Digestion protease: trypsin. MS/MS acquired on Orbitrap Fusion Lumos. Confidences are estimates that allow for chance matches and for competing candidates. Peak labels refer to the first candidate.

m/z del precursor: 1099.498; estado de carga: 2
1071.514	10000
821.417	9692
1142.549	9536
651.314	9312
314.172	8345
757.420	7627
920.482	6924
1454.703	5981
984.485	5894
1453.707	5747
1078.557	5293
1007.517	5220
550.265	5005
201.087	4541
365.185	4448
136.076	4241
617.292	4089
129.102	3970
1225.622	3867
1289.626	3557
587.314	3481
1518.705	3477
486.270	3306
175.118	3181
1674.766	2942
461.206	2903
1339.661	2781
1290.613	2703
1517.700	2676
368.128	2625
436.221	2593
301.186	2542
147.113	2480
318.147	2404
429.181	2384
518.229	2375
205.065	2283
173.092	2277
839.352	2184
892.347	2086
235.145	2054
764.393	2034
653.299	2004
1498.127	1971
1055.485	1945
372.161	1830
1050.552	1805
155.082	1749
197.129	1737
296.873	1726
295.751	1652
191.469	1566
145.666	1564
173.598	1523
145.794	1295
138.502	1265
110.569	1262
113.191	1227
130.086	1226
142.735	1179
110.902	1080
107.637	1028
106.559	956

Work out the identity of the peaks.
y1-H2O = 129.102, y1-NH3 = 130.086, Y immonium = 136.076, y1 = 147.113, a2 = 173.092, b2 = 201.087, M[+15.9949]G internal = 205.065, y3-CH4SO = 301.186, b3 = 314.172, LM[+15.9949]G internal = 318.147, y3 = 365.185, M[+15.9949]GY internal = 368.128, y4 = 436.221, b4 = 461.206, y5-CH4SO = 486.270, b5 = 518.229, y5 = 550.265, y6-CH4SO = 587.314, b6-CH4SO = 617.292, y6 = 651.314, y8-CH4SO = 757.420, y7 = 764.393, y8 = 821.417, b8-NH3 = 892.347, y9-CH4SO = 920.482, y9 = 984.485, y10-CH4SO = 1007.517, y10 = 1071.514, y11-CH4SO = 1078.557, y11 = 1142.549, y12-CH4SO = 1225.622, y12 = 1289.626, y13-CH4SO = 1339.661, y14-CH4SO = 1453.707, y14-CH4SO 13C = 1454.703, y14 = 1517.700, y14 13C = 1518.705

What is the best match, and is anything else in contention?
AELM[+15.9949]GYNNFASYGLTNAM[+15.9949]AK
Chance of being right: 99%

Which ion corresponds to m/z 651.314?
The ion observed at m/z 651.314 is y6. It represents the last 6 residues (TNAMAK), charge 1+.

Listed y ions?
y1, y3, y4, y5, y6, y7, y8, y9, y10, y11, y12 and y14.